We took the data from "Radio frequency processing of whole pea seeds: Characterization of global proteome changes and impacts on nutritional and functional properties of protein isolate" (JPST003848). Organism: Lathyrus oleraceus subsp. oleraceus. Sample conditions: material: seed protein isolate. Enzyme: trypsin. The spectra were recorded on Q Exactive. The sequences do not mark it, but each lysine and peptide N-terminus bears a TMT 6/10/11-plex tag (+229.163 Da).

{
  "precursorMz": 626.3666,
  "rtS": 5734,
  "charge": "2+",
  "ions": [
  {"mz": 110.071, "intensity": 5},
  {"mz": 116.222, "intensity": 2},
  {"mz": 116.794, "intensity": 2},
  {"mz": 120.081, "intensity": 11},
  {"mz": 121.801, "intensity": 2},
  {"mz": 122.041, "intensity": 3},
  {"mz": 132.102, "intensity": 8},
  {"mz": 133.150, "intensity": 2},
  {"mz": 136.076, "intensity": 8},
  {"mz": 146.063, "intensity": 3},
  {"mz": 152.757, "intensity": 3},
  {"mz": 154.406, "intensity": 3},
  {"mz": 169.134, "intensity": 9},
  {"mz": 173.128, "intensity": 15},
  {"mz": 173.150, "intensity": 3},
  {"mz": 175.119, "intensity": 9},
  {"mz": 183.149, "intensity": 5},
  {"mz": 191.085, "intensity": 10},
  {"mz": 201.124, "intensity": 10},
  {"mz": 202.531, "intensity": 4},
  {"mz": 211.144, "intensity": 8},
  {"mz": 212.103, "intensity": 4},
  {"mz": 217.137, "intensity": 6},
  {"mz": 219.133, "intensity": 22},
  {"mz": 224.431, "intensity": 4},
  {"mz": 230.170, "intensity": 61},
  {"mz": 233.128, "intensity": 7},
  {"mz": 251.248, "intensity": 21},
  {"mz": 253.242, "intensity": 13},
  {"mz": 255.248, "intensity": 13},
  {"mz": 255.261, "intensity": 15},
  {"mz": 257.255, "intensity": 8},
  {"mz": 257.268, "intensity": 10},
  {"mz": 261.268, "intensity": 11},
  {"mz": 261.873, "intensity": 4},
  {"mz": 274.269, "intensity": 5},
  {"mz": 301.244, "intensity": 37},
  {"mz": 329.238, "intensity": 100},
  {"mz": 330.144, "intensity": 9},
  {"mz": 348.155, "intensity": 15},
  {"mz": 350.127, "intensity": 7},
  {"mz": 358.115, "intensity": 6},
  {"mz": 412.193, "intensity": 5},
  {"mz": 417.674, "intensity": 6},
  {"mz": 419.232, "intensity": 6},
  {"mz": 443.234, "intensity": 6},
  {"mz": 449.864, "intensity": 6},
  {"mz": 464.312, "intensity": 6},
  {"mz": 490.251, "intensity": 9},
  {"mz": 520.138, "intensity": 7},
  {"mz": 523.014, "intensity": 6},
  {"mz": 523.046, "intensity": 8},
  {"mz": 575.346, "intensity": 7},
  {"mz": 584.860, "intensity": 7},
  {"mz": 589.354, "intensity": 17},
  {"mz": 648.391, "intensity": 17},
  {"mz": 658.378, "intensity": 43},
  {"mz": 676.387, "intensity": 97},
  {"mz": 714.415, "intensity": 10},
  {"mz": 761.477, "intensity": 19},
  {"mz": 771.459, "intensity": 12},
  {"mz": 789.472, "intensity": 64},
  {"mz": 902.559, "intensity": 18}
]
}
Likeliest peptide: VPYSILMSL
Estimated probability: 99%
Mods: only the fixed ones; Chemical formula: C56[13C]4H99N10[15N]O15S; Monoisotopic mass: 1250.7147 Da; Intensity explained: 63%; Bonds covered: 7 of 8; Observed mass: 1250.719 Da; Peptide ends: one end was not made by the enzyme; Residues the ladder does not order: P2-Y3
What each peak is:
329.238	b_1
676.387	b_4
789.472	b_5
230.170	whole tag
658.378	b_4-H2O
301.244	a_1
219.133	y_2
761.477	a_5
902.559	b_6
648.391	a_4
589.354	b_3
348.155	int(PYS)
771.459	b_5-H2O
201.124	y_2-H2O
330.144	int(PYS-H2O)
132.102	y_1
136.076	Y immonium